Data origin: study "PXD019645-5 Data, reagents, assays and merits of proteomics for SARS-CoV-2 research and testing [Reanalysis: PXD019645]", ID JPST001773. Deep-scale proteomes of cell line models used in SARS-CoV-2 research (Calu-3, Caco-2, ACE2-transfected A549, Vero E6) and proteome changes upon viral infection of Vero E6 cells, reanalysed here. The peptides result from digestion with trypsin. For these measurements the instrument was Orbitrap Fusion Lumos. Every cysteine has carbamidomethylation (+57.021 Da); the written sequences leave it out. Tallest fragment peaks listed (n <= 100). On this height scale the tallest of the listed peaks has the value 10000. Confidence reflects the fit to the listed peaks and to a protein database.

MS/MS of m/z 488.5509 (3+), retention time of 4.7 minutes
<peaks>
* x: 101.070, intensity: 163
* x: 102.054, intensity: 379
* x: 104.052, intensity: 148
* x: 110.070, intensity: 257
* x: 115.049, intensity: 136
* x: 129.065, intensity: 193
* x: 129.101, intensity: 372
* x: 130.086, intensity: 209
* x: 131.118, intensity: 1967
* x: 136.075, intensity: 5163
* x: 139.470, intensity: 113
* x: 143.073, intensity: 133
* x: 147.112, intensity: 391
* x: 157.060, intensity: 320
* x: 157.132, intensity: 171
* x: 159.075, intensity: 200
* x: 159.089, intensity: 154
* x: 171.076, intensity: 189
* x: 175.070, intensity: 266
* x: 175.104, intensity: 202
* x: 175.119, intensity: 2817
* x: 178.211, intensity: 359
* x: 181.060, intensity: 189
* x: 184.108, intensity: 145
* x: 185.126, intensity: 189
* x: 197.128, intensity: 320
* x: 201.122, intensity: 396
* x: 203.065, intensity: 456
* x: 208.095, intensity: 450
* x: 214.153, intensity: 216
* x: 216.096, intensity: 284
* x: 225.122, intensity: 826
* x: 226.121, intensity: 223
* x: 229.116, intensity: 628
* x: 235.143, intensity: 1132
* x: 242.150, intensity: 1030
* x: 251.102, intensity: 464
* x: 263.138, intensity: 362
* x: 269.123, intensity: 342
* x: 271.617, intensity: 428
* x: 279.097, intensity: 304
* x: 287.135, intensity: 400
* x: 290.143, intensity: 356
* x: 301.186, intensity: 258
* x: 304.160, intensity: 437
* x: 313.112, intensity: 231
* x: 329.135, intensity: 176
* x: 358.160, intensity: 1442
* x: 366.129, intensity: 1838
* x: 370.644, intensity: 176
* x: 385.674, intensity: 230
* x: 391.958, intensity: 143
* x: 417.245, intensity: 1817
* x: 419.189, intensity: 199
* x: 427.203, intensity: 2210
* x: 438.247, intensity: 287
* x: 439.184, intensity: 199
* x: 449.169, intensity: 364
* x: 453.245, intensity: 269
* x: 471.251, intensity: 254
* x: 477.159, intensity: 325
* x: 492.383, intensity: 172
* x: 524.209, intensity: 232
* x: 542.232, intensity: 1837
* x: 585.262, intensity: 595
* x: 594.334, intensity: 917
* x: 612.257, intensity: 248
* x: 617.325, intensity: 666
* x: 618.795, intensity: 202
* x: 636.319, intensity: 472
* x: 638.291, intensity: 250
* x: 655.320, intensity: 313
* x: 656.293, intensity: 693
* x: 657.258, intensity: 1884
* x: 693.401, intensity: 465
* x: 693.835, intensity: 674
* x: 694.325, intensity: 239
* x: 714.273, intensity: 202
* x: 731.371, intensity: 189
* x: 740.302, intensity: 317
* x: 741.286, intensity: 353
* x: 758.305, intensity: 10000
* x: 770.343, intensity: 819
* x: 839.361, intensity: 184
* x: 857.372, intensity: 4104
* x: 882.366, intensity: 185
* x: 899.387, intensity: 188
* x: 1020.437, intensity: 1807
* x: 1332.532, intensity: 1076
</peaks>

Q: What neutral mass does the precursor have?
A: M = (m/z − 1.00728) × 3 = 1462.631 Da.

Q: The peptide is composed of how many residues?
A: Residue count: 12.

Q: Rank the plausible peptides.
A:
1. LQSDYVTDDHDR | almost certain, 99%

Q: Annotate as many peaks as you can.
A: 101.070 = imm(Q), 110.070 = imm(H), 136.075 = imm(Y), 175.070 = int. SD-28, 175.119 = y1, 201.122 = int. VT, 203.065 = int. SD, 214.153 = a2, 216.096 = int. QS, 225.122 = b2-17, 235.143 = int. YV-28, 242.150 = b2, 251.102 = int. DY-28, 263.138 = int. YV, 271.617 = y4^2, 279.097 = int. DY, 290.143 = y2, 301.186 = a3, 329.135 = y5^2, 366.129 = int. SDY, 427.203 = y3, 542.232 = y4, 657.258 = y5, 740.302 = y6-18, 741.286 = y6-17, 758.305 = y6, 839.361 = y7-18, 857.372 = y7, 1020.437 = y8, 1332.532 = y11-18

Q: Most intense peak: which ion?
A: Assignment for m/z 758.305: y6, i.e. the last 6 residues (TDDHDR), charge 1+.

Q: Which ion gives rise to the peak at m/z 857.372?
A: Peak at m/z 857.372, assigned y7: the last 7 residues (VTDDHDR), charge 1+.

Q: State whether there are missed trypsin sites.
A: No missed sites.

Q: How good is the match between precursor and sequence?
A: Calculated m/z: 488.5514; error: -1.1 ppm.